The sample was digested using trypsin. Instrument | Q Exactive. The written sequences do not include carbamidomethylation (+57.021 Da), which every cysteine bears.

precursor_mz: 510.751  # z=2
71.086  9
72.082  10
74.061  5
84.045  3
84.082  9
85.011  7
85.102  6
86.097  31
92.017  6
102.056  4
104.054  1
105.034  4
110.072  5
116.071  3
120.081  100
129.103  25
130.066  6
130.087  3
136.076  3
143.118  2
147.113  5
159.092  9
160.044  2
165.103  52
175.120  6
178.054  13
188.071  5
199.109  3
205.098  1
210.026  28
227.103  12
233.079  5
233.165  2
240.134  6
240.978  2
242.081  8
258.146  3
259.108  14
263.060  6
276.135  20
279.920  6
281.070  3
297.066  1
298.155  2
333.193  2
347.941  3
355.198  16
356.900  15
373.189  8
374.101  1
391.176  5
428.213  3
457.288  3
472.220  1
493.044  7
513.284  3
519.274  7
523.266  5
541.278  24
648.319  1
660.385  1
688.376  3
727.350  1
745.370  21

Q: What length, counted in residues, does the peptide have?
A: 7 amino acid residues.

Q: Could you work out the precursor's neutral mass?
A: A neutral mass of 1019.487 Da follows from (m/z − 1.00728) × 2.

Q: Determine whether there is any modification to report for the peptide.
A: No reportable modification.

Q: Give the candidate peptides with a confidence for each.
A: FQPEKWW (prob. 99%)

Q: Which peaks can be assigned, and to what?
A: 84.045 [immonium E-H2O], 84.082 [immonium K-NH3], 102.056 [immonium E], 120.081 [immonium F], 159.092 [immonium W], 205.098 [y1], 259.108 [b2-NH3], 276.135 [b2], 355.198 [int(PEK)], 373.189 [b3], 391.176 [y2], 428.213 [y6-H2O 2+], 519.274 [y3], 541.278 [int(PEKW)], 648.319 [y4], 745.370 [y5]

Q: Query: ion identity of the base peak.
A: Identity of m/z 120.081: immonium F - the immonium ion of phenylalanine.